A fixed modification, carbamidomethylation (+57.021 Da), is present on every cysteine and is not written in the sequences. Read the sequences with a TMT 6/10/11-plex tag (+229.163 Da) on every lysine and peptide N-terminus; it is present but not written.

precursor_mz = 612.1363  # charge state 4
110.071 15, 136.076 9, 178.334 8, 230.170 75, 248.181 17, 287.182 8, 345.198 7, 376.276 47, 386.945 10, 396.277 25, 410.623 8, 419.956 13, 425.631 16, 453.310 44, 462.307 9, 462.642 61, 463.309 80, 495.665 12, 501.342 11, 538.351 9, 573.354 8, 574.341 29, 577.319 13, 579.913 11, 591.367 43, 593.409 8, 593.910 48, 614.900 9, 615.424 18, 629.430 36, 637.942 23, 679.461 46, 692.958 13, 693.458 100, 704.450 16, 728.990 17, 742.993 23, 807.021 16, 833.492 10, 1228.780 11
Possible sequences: {"KKLEAQVQELQSK": "confident, 99%"}
Mods: only the fixed ones | Theoretical neutral mass: 2444.5138 Da | Error: +0.9 ppm | Backbone bonds with an ion: 9 of 12 | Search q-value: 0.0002 | Protein's organism: Homo sapiens | Neutral mass: 2444.516 Da
Assigned peaks:
- 230.170: intact tag
- 287.182: y3-H2O++
- 376.276: y1
- 396.277: b4+++
- 419.956: b5+++
- 462.642: b6+++
- 463.309: y2
- 495.665: b7+++
- 538.351: b8+++
- 573.354: y3-H2O
- 574.341: y3-NH3
- 591.367: y3
- 593.910: b4++
- 629.430: b5++
- 693.458: b6++
- 704.450: y4
- 742.993: b7++
- 807.021: b8++
- 833.492: y5

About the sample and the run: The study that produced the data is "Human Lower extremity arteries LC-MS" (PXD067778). Sample source (organism): Homo sapiens. The sample: material: lower extremity artery. The proteins were cleaved with trypsin. Setup: TripleTOF 5600, HCD.